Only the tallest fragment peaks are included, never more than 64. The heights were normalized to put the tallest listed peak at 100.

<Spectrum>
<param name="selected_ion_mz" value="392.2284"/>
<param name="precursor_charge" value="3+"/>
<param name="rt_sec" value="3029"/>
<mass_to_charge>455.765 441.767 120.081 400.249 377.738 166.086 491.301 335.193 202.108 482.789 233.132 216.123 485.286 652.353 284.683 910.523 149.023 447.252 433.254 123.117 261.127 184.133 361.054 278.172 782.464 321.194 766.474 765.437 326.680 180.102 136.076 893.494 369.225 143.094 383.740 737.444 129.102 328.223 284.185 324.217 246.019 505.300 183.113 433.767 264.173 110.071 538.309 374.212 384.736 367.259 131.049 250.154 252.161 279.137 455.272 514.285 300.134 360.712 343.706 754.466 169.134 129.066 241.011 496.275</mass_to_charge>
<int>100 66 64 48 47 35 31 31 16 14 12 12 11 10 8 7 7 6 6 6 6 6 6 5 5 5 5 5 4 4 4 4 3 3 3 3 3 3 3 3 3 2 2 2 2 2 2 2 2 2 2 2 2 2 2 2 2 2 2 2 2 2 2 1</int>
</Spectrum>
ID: RIRENIQVF
Probability correct: 99%
Protein's organism: Homo sapiens | Neutral mass: 1173.663 Da | Order taken from the database: R1-E4
Ions assigned:
455.765 → b7++
120.081 → F immonium
166.086 → y1
335.193 → b5++
652.353 → b5-NH3
910.523 → b7
447.252 → b7-NH3++
278.172 → b4++
782.464 → b6
765.437 → b6-NH3
326.680 → b5-NH3++
893.494 → b7-NH3
505.300 → b8++
538.309 → b4-NH3
754.466 → a6

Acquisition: Sample from Homo sapiens. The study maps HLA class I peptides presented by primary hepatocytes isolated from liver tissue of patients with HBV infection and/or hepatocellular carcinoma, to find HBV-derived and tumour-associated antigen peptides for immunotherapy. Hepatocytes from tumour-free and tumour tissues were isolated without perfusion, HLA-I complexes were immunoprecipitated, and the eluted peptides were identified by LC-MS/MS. Sample conditions: extract: HLA-I bound peptides (immunoprecipitation). No protease was added before measurement. Data were collected with HCD fragmentation on Orbitrap Fusion Lumos.